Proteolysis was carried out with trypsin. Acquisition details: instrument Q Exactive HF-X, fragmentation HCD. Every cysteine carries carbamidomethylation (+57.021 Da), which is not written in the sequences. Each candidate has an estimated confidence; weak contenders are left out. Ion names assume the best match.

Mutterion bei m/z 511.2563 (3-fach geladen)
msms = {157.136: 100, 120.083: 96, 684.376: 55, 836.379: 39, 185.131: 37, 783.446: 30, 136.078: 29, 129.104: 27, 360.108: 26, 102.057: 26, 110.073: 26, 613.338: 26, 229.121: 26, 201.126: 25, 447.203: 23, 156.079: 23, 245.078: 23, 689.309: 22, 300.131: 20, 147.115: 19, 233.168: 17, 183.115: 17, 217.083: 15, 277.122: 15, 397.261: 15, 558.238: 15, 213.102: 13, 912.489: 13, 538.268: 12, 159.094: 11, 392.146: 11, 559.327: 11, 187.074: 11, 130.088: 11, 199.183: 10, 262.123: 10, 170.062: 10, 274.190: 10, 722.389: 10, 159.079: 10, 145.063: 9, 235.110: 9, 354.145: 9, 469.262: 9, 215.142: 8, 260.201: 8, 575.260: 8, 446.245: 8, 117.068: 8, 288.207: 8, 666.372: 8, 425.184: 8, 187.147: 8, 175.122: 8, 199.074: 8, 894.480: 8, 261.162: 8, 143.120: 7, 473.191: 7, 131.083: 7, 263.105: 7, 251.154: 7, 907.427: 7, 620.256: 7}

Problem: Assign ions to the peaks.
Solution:
y1 +K 147.12
y2 +L 260.20
y3 +H 397.26
y5 +TD 613.34
y6 +A 684.38
y7 +V 783.45
y8 +E 912.49
b2 +LD 229.12
b4 +ED 473.19
y1-H2O 129.10
y1-NH3 130.09
y6-H2O 666.37
y8-H2O 894.48
a2 201.13
internal TDH 354.15
internal DED 360.11
internal ATDH 425.18
immonium E 102.06
immonium H 110.07
immonium F 120.08

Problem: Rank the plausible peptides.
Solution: LDEDFEVATDHLK (confident, 99%)

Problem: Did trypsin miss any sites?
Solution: There are none.

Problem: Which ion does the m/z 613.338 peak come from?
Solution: m/z 613.338: y5, the last 5 residues (TDHLK), charge 1+.